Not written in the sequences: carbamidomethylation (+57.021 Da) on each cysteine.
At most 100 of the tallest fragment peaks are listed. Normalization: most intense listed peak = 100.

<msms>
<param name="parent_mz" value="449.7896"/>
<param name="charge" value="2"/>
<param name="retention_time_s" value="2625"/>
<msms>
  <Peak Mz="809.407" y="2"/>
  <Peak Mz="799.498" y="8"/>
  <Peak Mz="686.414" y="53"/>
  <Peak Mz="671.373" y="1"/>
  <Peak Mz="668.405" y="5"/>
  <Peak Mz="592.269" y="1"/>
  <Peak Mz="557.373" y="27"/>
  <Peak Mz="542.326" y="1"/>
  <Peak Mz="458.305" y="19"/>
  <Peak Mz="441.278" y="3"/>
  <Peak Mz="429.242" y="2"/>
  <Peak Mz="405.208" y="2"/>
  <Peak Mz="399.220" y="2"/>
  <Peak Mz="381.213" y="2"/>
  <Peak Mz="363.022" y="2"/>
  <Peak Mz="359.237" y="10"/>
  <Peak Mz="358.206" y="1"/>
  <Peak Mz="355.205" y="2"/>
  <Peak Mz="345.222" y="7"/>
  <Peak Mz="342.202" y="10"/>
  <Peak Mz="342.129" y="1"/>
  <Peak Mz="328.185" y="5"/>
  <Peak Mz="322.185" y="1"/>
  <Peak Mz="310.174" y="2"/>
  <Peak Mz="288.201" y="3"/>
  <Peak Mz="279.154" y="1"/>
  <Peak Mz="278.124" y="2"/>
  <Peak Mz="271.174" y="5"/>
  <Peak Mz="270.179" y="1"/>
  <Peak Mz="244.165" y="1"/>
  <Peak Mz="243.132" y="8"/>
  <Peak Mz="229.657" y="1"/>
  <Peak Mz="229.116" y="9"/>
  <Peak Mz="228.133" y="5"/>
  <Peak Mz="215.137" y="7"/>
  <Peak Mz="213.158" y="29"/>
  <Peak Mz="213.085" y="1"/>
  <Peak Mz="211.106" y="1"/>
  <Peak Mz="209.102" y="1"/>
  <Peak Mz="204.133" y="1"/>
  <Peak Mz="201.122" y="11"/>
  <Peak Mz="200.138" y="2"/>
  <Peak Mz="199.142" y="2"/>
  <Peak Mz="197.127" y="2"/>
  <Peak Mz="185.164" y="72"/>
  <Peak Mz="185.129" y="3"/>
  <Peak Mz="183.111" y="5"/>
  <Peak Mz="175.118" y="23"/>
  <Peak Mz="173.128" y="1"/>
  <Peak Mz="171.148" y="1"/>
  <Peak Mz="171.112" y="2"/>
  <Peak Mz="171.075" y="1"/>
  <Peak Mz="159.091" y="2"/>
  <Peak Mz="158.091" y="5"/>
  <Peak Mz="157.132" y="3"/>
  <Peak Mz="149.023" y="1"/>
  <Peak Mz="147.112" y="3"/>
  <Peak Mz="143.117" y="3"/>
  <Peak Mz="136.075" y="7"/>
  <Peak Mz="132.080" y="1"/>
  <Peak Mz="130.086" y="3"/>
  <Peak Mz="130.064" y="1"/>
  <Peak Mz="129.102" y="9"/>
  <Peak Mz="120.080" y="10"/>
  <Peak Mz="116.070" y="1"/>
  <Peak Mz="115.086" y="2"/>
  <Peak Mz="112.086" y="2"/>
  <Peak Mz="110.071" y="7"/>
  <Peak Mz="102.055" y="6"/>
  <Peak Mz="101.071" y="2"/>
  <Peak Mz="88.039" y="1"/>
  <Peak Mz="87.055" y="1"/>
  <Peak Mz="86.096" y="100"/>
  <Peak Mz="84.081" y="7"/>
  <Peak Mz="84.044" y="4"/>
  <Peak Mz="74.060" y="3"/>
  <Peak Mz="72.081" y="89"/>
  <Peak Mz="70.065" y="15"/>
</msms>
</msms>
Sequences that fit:
1) VLEVVALR, secure, 99%
Modified residues: none
Elemental formula: C41H75N11O11
Error: -0.1 ppm
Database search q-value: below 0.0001
Protein match: RRM domain-containing protein (PTTT1_LOCUS7161, A0A8J9X1Q4)
Protein positions: 40-47
Neutral mass: 897.565 Da
What each peak is: imm(V) = 72.081 | imm(E-H2O) = 84.044 | imm(L/I) = 86.096 | imm(E) = 102.055 | imm(R-NH3) = 112.086 | int(VA-CO) = 143.117 | int(AL-CO) = 157.132 | y_1-NH3 = 158.091 | int(VA) = 171.112 | int(VV-CO) = 171.148 | y_1 = 175.118 | int(AL) = 185.129 | a_2 = 185.164 | int(VV) = 199.142 | int(EV-CO) = 201.122 | int(EV-H2O) = 211.106 | b_2 = 213.158 | int(LE-CO) = 215.137 | int(EV) = 229.116 | y_4 2+ = 229.657 | int(LE) = 243.132 | int(VVA) = 270.179 | y_2-NH3 = 271.174 | y_2 = 288.201 | int(EVV-H2O) = 310.174 | int(EVV) = 328.185 | b_3 = 342.202 | y_3 = 359.237 | int(EVVA) = 399.220 | precursor-NH3 2+ = 441.278 | y_4 = 458.305 | y_5 = 557.373 | y_6-H2O = 668.405 | y_6 = 686.414 | y_7 = 799.498

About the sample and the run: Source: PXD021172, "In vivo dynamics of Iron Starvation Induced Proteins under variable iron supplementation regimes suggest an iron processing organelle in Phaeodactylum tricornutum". The sample was prepared from Phaeodactylum tricornutum. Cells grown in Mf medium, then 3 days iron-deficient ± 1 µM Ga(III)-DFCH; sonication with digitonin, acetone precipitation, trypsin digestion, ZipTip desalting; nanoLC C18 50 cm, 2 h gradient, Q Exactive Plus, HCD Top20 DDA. Conditions of this sample: material: cells. Proteolysis: trypsin. The data come from Q Exactive Plus.